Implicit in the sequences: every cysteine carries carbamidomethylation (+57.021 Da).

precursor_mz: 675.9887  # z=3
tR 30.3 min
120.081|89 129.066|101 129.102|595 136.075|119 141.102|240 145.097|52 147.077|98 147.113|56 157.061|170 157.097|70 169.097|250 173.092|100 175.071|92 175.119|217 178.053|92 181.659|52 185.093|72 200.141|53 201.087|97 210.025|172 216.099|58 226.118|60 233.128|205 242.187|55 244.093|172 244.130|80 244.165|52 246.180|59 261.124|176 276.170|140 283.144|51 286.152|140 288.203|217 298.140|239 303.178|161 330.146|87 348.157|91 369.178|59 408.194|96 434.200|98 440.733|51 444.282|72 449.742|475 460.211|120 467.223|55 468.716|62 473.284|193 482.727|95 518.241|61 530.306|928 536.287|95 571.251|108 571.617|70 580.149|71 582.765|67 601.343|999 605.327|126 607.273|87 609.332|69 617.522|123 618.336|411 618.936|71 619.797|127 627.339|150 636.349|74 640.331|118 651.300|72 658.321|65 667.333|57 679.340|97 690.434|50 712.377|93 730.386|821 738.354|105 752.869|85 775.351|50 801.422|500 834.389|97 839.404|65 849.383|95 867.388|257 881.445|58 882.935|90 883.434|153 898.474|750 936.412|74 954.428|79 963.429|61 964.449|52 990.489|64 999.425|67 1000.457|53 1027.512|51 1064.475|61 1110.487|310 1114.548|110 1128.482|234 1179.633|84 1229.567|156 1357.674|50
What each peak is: 120.08 is Imm-F; 129.07 is internal AG; 136.08 is Imm-Y; 141.10 is internal PA-28; 147.08 is a2; 157.06 is b2-18; 157.10 is internal SP-28; 169.10 is internal PA; 173.09 is internal AE-28; 175.07 is b2; 175.12 is y1; 185.09 is internal SP; 201.09 is internal AE; 233.13 is internal PY-28; 244.09 is b3-18; 244.13 is internal KD; 261.12 is internal PY; 276.17 is internal FK; 286.15 is y2-17; 298.14 is internal EPA; 303.18 is y2; 330.15 is internal SPY-18; 348.16 is internal SPY; 369.18 is internal PAEA; 408.19 is internal PYF; 440.73 is y9-18^2; 449.74 is y9^2; 473.28 is y4; 530.31 is y5; 536.29 is internal PYFK; 601.34 is y6; 679.34 is y13^2; 712.38 is y7-18; 730.39 is y7; 752.87 is y14^2; 801.42 is y8; 881.45 is y9-17; 882.94 is y16^2; 883.43 is y16^2 iso1; 898.47 is y9; 1027.51 is y10; 1110.49 is b10-18; 1114.55 is y11; 1128.48 is b10; 1229.57 is y12; 1357.67 is y13
Candidates, best first: {"SSSPYFKDSEPAEAGGIQR": 0.99}
PTMs: none
Chemical formula: C87H132N24O32
Monoisotopic mass: 2024.9439 Da
Explained intensity: 64%
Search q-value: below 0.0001
Species: Mus musculus

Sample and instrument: Sample origin: Mus musculus. Recorded for this sample: material: keratinocytes; genotype: Cre-inducible TurboID-MAP3K1 transgenic. The proteins were cleaved with trypsin. Spectra were recorded on Orbitrap Eclipse using HCD fragmentation.